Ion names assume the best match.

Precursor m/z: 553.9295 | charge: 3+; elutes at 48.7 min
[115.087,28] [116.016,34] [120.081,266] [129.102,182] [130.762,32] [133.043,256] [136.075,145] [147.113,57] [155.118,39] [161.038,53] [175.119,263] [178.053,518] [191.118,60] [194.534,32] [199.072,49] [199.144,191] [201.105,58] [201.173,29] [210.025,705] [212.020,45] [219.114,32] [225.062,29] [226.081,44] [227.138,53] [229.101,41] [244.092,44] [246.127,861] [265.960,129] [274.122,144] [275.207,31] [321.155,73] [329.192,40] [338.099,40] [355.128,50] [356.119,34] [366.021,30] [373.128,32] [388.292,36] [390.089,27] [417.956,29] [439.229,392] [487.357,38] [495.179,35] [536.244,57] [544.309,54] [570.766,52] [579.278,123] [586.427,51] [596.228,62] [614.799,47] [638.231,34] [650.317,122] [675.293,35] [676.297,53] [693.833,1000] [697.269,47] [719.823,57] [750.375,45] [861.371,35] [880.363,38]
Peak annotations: 175.119 = y1 +R, 579.278 = y9++, 614.799 = y10++ +A, 650.317 = y11++ +A, 693.833 = y12++ +S, 750.375 = y13++ +I, 274.122 = b2 +C[Carbamidomethyl]I, 321.155 = y2-NH3, 570.766 = y9-NH3++, 133.043 = a1, 246.127 = a2, 136.075 = Imm-Y
Candidates, best first:
#1 C[Carbamidomethyl]ISAAPYRGVSC[Carbamidomethyl]YR, 90%
Molecular formula: C70H110N22O21S2 | Monoisotopic mass: 1658.7657 Da | Precursor error: +0.6 ppm | Protein's organism: Homo sapiens | Measured neutral mass: 1658.767 Da | Residues the ladder does not order: P6-Y13

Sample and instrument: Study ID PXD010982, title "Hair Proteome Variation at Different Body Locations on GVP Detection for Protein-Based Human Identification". organism=Homo sapiens. Conditions of this sample: material: hair. Enzyme: trypsin. MS instrument: Q Exactive | fragmentation: HCD.